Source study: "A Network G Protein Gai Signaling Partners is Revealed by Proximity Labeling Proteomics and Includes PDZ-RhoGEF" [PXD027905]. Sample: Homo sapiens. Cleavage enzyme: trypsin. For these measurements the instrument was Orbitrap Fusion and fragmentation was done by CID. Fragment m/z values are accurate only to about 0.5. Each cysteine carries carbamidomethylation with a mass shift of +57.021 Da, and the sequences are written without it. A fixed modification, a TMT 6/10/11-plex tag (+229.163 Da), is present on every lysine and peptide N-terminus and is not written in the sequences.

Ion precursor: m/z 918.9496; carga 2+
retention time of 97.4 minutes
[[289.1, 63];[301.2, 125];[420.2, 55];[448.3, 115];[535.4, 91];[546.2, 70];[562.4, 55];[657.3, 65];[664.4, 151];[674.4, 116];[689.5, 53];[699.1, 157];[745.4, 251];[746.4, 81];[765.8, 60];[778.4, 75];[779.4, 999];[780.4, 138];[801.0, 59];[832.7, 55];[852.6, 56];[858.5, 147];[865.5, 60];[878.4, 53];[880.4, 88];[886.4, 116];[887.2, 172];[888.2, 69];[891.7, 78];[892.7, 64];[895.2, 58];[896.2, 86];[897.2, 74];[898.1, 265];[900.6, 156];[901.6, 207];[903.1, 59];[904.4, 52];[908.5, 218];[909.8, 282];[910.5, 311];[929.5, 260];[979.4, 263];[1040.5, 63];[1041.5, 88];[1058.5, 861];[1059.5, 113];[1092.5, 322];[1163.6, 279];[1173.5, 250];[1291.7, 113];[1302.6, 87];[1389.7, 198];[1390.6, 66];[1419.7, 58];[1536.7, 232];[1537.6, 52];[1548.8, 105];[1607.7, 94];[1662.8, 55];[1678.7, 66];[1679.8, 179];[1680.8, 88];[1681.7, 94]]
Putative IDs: {"AFSEDEALAQQENR": 0.99}
Mods: only the fixed ones | Chemical formula: C74[13C]4H122N21[15N]O29 | Matched intensity: 69% | Cleavages seen: 13 of 13 | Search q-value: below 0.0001 | Protein match: Rho GTPase-activating protein 39 (ARHGAP39, Q9C0H5) | Position in protein: 602-615 | Neutral mass: 1835.885 Da
Peak identities:
289.1: y2
301.2: b1
420.2: a2
448.3: b2
535.4: b3
546.2: y4
657.3: y5-NH3
664.4: b4
674.4: y5
745.4: y6
746.4: y6 13C
779.4: b5
780.4: b5 13C
858.5: y7
880.4: a6
908.5: b6
909.8: parent-H2O++
929.5: y8
979.4: b7
1040.5: y9-H2O
1041.5: y9-NH3
1058.5: y9
1059.5: y9 13C
1092.5: b8
1163.6: b9
1173.5: y10
1291.7: b10
1302.6: y11
1389.7: y12
1390.6: y12 13C
1419.7: b11
1536.7: y13
1537.6: y13 13C
1548.8: b12
1662.8: b13